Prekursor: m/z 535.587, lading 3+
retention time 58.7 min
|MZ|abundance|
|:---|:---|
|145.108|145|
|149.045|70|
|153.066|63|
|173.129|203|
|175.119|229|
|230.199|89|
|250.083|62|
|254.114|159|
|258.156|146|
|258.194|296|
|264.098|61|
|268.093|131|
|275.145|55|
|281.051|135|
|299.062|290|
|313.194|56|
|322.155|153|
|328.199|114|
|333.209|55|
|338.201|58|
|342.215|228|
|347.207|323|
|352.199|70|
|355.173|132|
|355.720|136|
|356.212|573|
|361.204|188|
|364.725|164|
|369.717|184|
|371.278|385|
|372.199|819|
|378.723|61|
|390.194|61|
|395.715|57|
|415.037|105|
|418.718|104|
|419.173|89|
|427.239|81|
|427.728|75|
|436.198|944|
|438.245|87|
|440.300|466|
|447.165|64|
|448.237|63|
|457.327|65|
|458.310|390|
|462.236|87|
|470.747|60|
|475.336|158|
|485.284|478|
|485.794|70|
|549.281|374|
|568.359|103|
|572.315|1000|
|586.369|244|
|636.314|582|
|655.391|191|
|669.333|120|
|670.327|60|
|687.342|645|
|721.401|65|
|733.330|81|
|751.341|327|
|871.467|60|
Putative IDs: {"(itraq4)-ILSQS(ph)TDSLNM(ox)R": "more likely than not", "(itraq4)-ILSQST(ph)DSLNM(ox)R": "less likely"}
Too few site-determining ions to place the modification firmly.
Observed mass: 1603.739 Da
Labelled peaks under the best match:
m/z 145.108: intact tag
m/z 153.066: y2-NH3^2
m/z 175.119: y1
m/z 230.199: a1
m/z 258.156: y2-CH4SO
m/z 258.194: b1
m/z 275.145: y4^2
m/z 322.155: y2
m/z 371.278: b2
m/z 372.199: y3-CH4SO
m/z 419.173: y3-NH3
m/z 436.198: y3
m/z 440.300: b3-H2O
m/z 458.310: b3
m/z 485.284: y4-CH4SO
m/z 549.281: y4
m/z 568.359: b4-H2O
m/z 572.315: y5-CH4SO
m/z 586.369: b4
m/z 636.314: y5
m/z 655.391: b5-H3PO4
m/z 687.342: y6-CH4SO
m/z 733.330: y6-H2O
m/z 751.341: y6
m/z 871.467: b7-H3PO4

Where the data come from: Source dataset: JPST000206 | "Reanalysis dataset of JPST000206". The analysed material came from Homo sapiens. The sample: strain: HCT116; material: cells; extract: IMAC phosphopeptide enrichment; itraq mix: metastatic clone (116, 117) and non-metastatic parent clone (114, 115). Enzyme: trypsin. The mass spectrometer was LTQ Orbitrap Velos.